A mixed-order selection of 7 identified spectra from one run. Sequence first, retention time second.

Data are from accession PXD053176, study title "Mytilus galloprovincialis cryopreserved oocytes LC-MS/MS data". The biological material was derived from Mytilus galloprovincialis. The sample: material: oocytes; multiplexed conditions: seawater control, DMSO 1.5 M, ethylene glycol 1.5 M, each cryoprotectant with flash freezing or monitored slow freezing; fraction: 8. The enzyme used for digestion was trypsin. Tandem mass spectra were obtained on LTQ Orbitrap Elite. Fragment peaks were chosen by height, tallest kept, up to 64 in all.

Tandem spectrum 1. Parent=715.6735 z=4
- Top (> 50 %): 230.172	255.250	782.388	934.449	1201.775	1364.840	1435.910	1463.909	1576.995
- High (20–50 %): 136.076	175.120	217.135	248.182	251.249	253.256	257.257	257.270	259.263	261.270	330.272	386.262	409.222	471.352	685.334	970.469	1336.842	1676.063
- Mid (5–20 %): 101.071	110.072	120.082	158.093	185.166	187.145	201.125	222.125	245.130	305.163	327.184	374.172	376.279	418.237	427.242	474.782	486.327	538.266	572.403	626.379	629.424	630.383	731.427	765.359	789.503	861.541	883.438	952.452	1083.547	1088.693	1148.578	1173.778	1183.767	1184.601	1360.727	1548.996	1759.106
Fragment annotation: 175.120 y1 | 409.222 y3 | 538.266 y4 | 685.334 y5 | 782.388 y6 | 883.438 y7 | 970.469 y8 | 1083.547 y9 | 1184.601 y10 | 471.352 b2 | 572.403 b3 | 629.424 b4 | 1201.775 b7 | 1364.840 b8 | 1463.909 b9 | 1576.995 b10 | 1676.063 b11 | 158.093 y1-NH3 | 305.163 y2-NH3 | 765.359 y6-NH3 | 952.452 y8-H2O | 1183.767 b7-H2O | 1759.106 b12-H2O | 1173.778 a7 | 1336.842 a8 | 1435.910 a9 | 1548.996 a10 | 201.125 internal VT | 217.135 internal PF-CO | 245.130 internal PF | 374.172 internal PFE | 486.327 internal QK(+229.16) | 630.383 internal GSQK(+229.16) | 101.071 Imm-Q | 120.082 Imm-F | 136.076 Imm-Y | 230.172 tag ion
Peptide: LK(+229.16)TGSQK(+229.16)YVLVTLSTPFESFR - 99%
Eluted at 140.5 min

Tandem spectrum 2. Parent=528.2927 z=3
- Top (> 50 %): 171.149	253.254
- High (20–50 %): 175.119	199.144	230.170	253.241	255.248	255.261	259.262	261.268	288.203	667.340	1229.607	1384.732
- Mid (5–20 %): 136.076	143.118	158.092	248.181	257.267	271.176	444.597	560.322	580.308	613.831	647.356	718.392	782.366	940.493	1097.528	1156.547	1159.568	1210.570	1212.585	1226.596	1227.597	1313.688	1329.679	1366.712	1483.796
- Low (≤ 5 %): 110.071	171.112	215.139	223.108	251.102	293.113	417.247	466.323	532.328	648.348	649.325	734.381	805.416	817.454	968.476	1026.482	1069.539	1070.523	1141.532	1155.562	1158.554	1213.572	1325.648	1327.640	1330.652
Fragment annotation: 175.119 y1 | 288.203 y2 | 417.247 y3 | 580.308 y4 | 667.340 y5 | 782.366 y6 | 613.831 y8²⁺ | 1313.688 y9 | 1384.732 y10 | 1483.796 y11 | 199.144 b2 | 158.092 y1-NH3 | 271.176 y2-NH3 | 649.325 y5-H2O | 1366.712 y10-H2O | 171.149 a2 | 143.118 internal VA-CO | 171.112 internal VA | 223.108 internal SY-CO | 251.102 internal SY | 293.113 internal YE | 532.328 internal SSK(+229.16) | 560.322 internal SK(+229.16)D | 647.356 internal SSK(+229.16)D | 136.076 Imm-Y | 230.170 tag ion
Peptide: VVASSK(+229.16)DSYELR - 99%
Eluted at 71.9 min

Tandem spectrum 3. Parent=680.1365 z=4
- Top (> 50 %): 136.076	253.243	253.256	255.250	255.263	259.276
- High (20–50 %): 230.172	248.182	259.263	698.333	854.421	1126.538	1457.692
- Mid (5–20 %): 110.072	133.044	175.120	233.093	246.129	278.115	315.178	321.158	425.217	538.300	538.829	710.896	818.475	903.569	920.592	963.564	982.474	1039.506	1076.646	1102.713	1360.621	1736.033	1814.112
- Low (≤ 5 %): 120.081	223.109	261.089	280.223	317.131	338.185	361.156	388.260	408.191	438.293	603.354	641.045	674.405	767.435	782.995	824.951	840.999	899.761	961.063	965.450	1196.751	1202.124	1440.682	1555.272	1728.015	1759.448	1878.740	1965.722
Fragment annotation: 175.120 y1 | 338.185 y2 | 425.217 y3 | 538.300 y4 | 698.333 y5 | 854.421 y7 | 982.474 y8 | 1039.506 y9 | 1126.538 y10 | 1457.692 y13 | 388.260 b3²⁺ | 903.569 b4 | 1736.033 b10 | 961.063 b12²⁺ | 641.045 b12³⁺ | 321.158 y2-NH3 | 408.191 y3-NH3 | 965.450 y8-NH3 | 317.131 internal GVC(+57.02) | 361.156 internal C(+57.02)LS | 674.405 internal STQK(+229.16) | 120.081 Imm-F | 133.044 Imm-C(cam) | 136.076 Imm-Y | 230.172 tag ion
Peptide: (+229.16)-K(+229.16)STQK(+229.16)PSFSGQGVC(+57.02)LSYR - 99%
Eluted at 95.3 min

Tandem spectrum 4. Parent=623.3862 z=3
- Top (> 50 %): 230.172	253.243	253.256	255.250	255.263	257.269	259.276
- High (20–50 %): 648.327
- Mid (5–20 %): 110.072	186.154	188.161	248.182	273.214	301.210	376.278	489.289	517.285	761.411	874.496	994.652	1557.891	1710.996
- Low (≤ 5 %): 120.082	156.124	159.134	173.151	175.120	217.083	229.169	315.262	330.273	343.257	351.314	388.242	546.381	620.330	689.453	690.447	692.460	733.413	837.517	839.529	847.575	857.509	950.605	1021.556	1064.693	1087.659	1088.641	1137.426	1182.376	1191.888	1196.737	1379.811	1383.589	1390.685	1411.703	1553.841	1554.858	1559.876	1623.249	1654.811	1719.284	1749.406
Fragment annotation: 376.278 y1 | 847.575 y3 | 994.652 y4 | 301.210 b1 | 388.242 b2 | 517.285 b3 | 648.327 b4 | 761.411 b5 | 874.496 b6 | 1021.556 b7 | 273.214 a1 | 489.289 a3 | 620.330 a4 | 733.413 a5 | 120.082 Imm-F | 230.172 tag ion
Peptide: (+229.16)-ASEMLLFNK(+229.16)K(+229.16) - 99%
Eluted at 120.2 min

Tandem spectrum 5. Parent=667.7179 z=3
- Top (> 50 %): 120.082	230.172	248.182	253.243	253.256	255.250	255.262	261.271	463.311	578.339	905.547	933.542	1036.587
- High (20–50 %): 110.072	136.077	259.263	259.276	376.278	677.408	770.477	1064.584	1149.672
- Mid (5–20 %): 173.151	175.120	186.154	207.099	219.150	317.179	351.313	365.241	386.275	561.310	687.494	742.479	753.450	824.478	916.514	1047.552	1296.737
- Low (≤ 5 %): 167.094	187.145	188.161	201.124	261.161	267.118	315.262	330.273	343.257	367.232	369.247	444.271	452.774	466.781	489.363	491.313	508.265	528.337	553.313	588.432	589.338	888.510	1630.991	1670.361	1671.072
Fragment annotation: 376.278 y1 | 463.311 y2 | 578.339 y3 | 677.408 y4 | 824.478 y5 | 386.275 b1 | 770.477 b5 | 933.542 b6 | 1064.584 b7 | 589.338 b8²⁺ | 561.310 y3-NH3 | 753.450 b5-NH3 | 916.514 b6-NH3 | 1047.552 b7-NH3 | 742.479 a5 | 905.547 a6 | 1036.587 a7 | 120.082 Imm-F | 136.077 Imm-Y | 230.172 tag ion
Peptide: (+229.16)-RPLSSYMIFVN(+0.98)SK(+229.16) - 99%
Eluted at 133.6 min

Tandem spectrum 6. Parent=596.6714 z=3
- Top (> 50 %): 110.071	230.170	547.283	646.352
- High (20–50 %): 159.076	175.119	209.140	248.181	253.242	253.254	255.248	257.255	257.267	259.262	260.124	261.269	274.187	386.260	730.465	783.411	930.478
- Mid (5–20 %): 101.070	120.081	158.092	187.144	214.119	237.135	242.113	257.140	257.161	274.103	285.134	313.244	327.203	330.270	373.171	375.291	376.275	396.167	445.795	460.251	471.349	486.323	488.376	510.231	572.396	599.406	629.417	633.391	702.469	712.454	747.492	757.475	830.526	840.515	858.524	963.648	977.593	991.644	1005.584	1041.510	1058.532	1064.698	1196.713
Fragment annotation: 175.119 y1 | 274.187 y2 | 460.251 y4 | 547.283 y5 | 646.352 y6 | 783.411 y7 | 930.478 y8 | 1058.532 y9 | 159.076 b2 | 260.124 b3 | 730.465 b5 | 858.524 b6 | 1005.584 b7 | 158.092 y1-NH3 | 257.161 y2-NH3 | 1041.510 y9-NH3 | 242.113 b3-H2O | 712.454 b5-H2O | 840.515 b6-H2O | 702.469 a5 | 830.526 a6 | 977.593 a7 | 209.140 internal HV-CO | 237.135 internal HV | 257.140 internal FH-CO | 274.103 internal SGE | 285.134 internal FH | 373.171 internal VSGE | 471.349 internal LK(+229.16) | 486.323 internal K(+229.16)Q | 572.396 internal TLK(+229.16) | 599.406 internal LK(+229.16)Q | 629.417 internal GTLK(+229.16) | 633.391 internal K(+229.16)QF | 101.070 Imm-Q | 110.071 Imm-H | 120.081 Imm-F | 230.170 tag ion
Peptide: TGTLK(+229.16)QFHVSGEVR - 99%
Eluted at 76.0 min

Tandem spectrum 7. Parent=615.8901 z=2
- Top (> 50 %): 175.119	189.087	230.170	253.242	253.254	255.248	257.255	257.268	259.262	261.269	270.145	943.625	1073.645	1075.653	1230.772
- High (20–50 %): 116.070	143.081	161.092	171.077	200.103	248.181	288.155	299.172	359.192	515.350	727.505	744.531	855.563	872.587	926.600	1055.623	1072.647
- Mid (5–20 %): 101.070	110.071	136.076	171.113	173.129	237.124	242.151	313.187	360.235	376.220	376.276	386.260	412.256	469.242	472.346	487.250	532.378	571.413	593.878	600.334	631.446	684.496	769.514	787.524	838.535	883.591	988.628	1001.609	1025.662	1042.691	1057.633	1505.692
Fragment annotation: 175.119 y1 | 532.378 y2 | 631.446 y3 | 744.531 y4 | 872.587 y5 | 943.625 y6 | 1042.691 y7 | 189.087 b2 | 288.155 b3 | 359.192 b4 | 487.250 b5 | 600.334 b6 | 515.350 y2-NH3 | 727.505 y4-NH3 | 855.563 y5-NH3 | 926.600 y6-NH3 | 1025.662 y7-NH3 | 171.077 b2-H2O | 270.145 b3-H2O | 469.242 b5-H2O | 161.092 a2 | 1230.772 parent | 299.172 internal VAQ | 313.187 internal AQI | 412.256 internal VAQI | 101.070 Imm-Q | 230.170 tag ion
Peptide: STVAQIVK(+229.16)R - 99%
Eluted at 67.8 min